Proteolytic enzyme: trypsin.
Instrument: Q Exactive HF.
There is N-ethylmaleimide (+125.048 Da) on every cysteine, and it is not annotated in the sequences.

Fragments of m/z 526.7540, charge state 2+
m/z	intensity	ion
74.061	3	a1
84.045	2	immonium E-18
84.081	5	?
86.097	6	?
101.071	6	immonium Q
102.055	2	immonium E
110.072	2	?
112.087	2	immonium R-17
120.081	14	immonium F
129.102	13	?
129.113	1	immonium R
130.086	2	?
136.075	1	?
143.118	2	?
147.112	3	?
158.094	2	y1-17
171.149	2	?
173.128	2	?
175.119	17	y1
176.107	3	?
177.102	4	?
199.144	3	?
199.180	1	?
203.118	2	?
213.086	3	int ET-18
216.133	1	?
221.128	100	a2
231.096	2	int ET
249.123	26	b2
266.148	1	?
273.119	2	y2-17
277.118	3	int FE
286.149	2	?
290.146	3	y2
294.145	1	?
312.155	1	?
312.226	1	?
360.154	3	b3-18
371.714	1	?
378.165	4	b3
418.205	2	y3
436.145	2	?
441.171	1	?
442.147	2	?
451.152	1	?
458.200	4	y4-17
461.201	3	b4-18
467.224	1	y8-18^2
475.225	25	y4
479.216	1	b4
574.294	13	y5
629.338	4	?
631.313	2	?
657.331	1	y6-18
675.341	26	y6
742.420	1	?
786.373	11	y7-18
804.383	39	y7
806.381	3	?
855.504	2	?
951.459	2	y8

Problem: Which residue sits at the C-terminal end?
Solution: That is arginine (R).

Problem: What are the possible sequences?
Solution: TFETVGQDR
Probability correct: 99%
Other candidates: nothing close

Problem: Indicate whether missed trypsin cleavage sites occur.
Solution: It has none.

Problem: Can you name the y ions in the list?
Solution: y1, y2, y3, y4, y5, y6, y7 and y8.